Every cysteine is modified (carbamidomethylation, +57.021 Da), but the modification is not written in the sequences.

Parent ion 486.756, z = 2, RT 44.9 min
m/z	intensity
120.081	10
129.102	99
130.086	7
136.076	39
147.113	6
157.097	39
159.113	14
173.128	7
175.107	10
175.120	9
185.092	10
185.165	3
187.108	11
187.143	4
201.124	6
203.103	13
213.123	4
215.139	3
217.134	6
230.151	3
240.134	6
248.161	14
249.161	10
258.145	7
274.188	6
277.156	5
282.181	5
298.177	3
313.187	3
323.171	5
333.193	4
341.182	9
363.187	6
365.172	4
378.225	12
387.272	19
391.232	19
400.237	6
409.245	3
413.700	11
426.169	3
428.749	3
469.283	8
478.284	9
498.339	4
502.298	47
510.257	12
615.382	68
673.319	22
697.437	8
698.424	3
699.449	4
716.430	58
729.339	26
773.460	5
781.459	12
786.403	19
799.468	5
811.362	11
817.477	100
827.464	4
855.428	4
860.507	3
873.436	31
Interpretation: VSLYFDTK (prob. 0.99)
Monoisotopic mass: 971.4964 Da
Share of listed intensity explained: 33%
Backbone bonds with an ion: 7 of 7
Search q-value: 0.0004
Protein: 26S proteasome non-ATPase regulatory subunit 11 (Psmd11, Q8BG32)
Location: 134-141
Peak identities:
- 147.113: y1
- 248.161: y2
- 363.187: y3
- 510.257: y4
- 673.319: y5
- 786.403: y6
- 873.436: y7
- 187.108: b2
- 129.102: y1-H2O
- 130.086: y1-NH3
- 230.151: y2-H2O
- 855.428: y7-H2O
- 282.181: b3-H2O
- 159.113: a2
- 426.169: int(YFD)
- 120.081: immonium F
- 136.076: immonium Y

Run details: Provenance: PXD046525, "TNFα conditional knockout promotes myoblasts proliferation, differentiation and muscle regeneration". Taxon: Mus musculus. Sample details: material: primary myoblasts; genotype: floxed control (Tnf flox); time: 2 days differentiation; extract: cytoplasmic protein fraction. Protease: trypsin. Fragmentation by HCD; spectra measured on Orbitrap Exploris 480.